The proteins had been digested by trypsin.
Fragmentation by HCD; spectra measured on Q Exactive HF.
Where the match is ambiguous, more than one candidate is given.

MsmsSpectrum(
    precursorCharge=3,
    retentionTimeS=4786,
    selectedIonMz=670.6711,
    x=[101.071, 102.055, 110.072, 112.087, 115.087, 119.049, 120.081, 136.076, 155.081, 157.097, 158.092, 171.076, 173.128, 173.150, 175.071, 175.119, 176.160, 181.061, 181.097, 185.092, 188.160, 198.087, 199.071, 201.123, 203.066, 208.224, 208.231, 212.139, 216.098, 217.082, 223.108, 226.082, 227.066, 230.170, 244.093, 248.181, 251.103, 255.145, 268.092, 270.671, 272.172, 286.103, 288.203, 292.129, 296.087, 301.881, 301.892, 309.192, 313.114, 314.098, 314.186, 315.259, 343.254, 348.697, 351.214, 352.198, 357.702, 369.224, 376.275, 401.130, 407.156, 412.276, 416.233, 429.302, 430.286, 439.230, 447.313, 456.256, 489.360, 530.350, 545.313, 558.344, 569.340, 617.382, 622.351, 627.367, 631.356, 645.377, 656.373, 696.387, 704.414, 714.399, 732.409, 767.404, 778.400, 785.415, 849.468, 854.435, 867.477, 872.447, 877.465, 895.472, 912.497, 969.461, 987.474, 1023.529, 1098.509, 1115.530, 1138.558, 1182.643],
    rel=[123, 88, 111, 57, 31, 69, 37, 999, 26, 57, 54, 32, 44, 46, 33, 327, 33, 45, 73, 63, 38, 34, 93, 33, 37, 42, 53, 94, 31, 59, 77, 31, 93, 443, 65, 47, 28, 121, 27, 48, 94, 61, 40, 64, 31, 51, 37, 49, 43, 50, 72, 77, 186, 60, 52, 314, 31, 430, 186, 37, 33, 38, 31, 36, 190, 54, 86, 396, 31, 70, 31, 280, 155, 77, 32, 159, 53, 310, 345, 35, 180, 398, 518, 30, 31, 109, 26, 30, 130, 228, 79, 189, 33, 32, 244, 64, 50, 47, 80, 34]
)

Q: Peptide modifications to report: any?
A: Yes, the peptide carries a TMT 6/10/11-plex tag on the N-terminus.

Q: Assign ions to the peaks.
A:
175.12: y1
272.17: y2
369.22: y3
456.26: y4
569.34: y5
656.37: y6
785.42: y7
872.45: y8
987.47: y9
1115.53: y10
343.25: b1
430.29: b2
558.34: b3
645.38: b4
732.41: b5
895.47: b6
1023.53: b7
1138.56: b8
158.09: y1-17
255.15: y2-17
351.21: y3-18
352.20: y3-17
439.23: y4-17
767.40: y7-18
854.44: y8-18
969.46: y9-18
1098.51: y10-17
412.28: b2-18
627.37: b4-18
714.40: b5-18
877.47: b6-18
315.26: a1
530.35: a3
617.38: a4
704.41: a5
867.48: a6
157.10: internal SP-28
173.13: internal SL-28
175.07: internal SS
185.09: internal SP
198.09: internal SQ-18
199.07: internal SE-18
201.12: internal SL
203.07: internal DS
216.10: internal SQ
217.08: internal SE
223.11: internal SY-28
244.09: internal QD
251.10: internal SY
292.13: internal YQ
407.16: internal YQD
101.07: imm. Q
102.06: imm. E
112.09: imm. R-17
136.08: imm. Y
230.17: cleaved tag

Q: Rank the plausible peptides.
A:
- (tmt)-LSQSSYQDSESLSPPR 99%

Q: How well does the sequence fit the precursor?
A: Calculation gives m/z 670.6708, hence an error of +0.5 ppm.